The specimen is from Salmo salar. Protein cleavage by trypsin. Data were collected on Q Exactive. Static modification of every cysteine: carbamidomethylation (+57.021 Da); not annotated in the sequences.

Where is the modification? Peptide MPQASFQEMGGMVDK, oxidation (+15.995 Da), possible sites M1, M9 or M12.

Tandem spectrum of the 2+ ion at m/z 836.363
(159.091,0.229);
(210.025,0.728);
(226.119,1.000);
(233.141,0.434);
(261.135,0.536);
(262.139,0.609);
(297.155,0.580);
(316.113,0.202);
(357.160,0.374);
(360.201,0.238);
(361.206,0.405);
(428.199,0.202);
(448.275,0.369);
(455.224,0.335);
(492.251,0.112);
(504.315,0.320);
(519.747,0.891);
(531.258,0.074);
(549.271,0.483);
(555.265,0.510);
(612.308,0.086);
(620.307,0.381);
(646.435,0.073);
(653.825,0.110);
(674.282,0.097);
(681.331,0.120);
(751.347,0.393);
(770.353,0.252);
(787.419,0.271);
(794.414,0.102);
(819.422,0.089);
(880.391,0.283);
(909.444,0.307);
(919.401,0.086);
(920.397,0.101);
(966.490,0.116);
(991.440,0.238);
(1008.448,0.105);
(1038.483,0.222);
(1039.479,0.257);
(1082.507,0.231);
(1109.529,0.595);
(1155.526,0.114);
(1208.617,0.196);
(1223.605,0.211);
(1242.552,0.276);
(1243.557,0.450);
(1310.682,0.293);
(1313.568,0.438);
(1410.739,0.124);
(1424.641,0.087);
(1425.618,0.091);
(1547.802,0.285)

With the modification at M9, the peptide reads MPQASFQEM(+15.99)GGMVDK. A modification at M9 accounts for y4+ at 492.251 and y5+ at 549.271, whereas one at M12 does not. The signal assigned to b3+ at 357.160, b4+ at 428.199 and b8+ at 919.401 is compatible with M9 and not with M1.

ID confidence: 98%
Fragment matches: 262.14 = y2+ | 549.27 = y5+ | 361.21 = y3+ | 357.16 = b3+ | 428.20 = b4+ | 492.25 = y4+ | 1425.62 = y13-H2O+ | 919.40 = b8+ | 531.26 = y5-H2O+